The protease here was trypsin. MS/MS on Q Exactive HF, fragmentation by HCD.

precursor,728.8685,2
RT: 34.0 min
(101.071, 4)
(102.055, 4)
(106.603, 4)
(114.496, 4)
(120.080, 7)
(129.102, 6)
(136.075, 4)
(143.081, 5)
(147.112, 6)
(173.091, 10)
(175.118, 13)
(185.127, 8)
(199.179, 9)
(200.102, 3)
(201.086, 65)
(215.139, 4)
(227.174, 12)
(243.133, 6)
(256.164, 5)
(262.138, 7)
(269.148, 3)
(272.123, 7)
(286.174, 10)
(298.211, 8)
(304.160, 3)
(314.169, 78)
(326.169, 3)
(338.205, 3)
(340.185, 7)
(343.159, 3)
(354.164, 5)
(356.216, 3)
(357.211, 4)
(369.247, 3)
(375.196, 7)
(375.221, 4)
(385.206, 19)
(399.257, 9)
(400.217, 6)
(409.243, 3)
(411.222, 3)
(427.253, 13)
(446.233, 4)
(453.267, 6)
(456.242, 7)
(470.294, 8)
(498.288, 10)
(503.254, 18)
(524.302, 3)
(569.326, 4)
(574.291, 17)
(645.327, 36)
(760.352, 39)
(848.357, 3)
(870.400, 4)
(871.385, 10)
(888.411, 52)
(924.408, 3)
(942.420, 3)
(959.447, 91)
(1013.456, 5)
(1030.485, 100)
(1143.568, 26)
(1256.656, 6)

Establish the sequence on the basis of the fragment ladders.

Precursor m/z 728.8685 at 2+ works out to 1455.722 Da neutral mass.

y ladder (C-terminus first), start = water + proton (19.018):
y1 175.118: +156.100 = R
y2 304.160: +129.042 = E
y3 375.196: +71.036 = A
y4 446.233: +71.037 = A
y5 503.254: +57.021 = G
y6 574.291: +71.037 = A
y7 645.327: +71.036 = A
y8 760.352: +115.025 = D
y9 888.411: +128.059 = Q
y10 959.447: +71.036 = A
y11 1030.485: +71.038 = A
y12 1143.568: +113.083 = L/I
y13 1256.656: +113.088 = L/I
Last y ion to whole peptide (MH+): 200.07 = possibly A + E

b ladder (N-terminus first), start = proton (1.007):
b2 201.086: +200.079 = possibly A + E
b3 314.169: +113.083 = L/I
b4 427.253: +113.084 = L/I
b5 498.288: +71.035 = A
b6 569.326: +71.038 = A

Combined: {200.079}LLAAQDAAGAAER. These steps give only the mass of each gap. Any L could be I.

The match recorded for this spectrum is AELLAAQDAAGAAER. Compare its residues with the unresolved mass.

AE accounts for the 200.079 gap (calc. 200.080).
Peptide mass: 1455.732 Da (calculated).

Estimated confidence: 99%
Ion assignments:
175.118 → y1
304.160 → y2
375.196 → y3
446.233 → y4
503.254 → y5
574.291 → y6
645.327 → y7
760.352 → y8
888.411 → y9
959.447 → y10
1030.485 → y11
1143.568 → y12
1256.656 → y13
201.086 → b2
314.169 → b3
427.253 → b4
498.288 → b5
569.326 → b6
870.400 → y9-H2O
871.385 → y9-NH3
942.420 → y10-NH3
1013.456 → y11-NH3
409.243 → b4-H2O
173.091 → a2
286.174 → a3
399.257 → a4
470.294 → a5
143.081 → int(AA)
185.127 → int(LA)
199.179 → int(LL-CO)
200.102 → int(AQ)
215.139 → int(EL-CO)
227.174 → int(LL)
243.133 → int(EL)
256.164 → int(LAA)
272.123 → int(AAE)
298.211 → int(LLA)
338.205 → int(ELL-H2O)
356.216 → int(ELL)
369.247 → int(LLAA)
101.071 → Imm-Q
102.055 → Imm-E